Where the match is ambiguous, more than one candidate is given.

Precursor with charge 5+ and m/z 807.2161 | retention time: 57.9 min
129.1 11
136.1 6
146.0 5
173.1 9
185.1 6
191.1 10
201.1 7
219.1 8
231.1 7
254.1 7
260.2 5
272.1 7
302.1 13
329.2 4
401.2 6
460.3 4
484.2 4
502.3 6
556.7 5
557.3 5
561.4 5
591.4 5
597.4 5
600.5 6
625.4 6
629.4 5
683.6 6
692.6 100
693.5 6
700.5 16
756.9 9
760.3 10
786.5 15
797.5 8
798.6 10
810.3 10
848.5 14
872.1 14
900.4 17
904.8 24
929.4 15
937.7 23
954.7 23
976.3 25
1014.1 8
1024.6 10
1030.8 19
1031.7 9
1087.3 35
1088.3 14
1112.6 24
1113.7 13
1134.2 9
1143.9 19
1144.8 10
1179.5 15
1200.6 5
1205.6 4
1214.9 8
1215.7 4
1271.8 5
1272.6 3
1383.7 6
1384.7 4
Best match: MSTVSQSLKEAQEANAAILADHRQGQEEIVSLHAEIK - 90%
Molecular formula: C170H283N51O60S | Bond coverage: 14 of 36 | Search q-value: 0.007 | Order taken from the database: M1-S2, T3-K9, E10-E13, A20-D21, H22-V30, S31-L32, A34-E35, I36-K37
Peak assignments: 692.6 is y6-H2O+ | 1087.3 is y19++ | 937.7 is y16++ | 1143.9 is y20++ | 1030.8 is y18++ | 786.5 is y21+++ | 1179.5 is y21++ | 872.1 is y24+++ | 848.5 is y23+++ | 302.1 is b3-H2O+ | 129.1 is y1-H2O+ | 1024.6 is y28+++ | 810.3 is y22+++ | 191.1 is a2+ | 797.5 is y7+ | 1214.9 is y22++ | 219.1 is b2+ | 201.1 is b2-H2O+ | 693.5 is y6-H2O+ isotope | 401.2 is b4-H2O+ | 260.2 is y2+ | 1271.8 is y23++ | 597.4 is y5+ | 460.3 is y4+ | 1272.6 is b12-H2O+

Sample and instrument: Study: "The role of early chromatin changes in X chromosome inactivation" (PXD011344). Derived from Mus musculus. Sample details: strain: TX1072 female embryonic stem cell line or derived clone; material: embryonic stem cell nuclear extract; extract: anti-FLAG immunoprecipitation, on-bead digest. Digestion: trypsin. Measured on Orbitrap Fusion (HCD). Fragment m/z values are accurate only to about 0.5.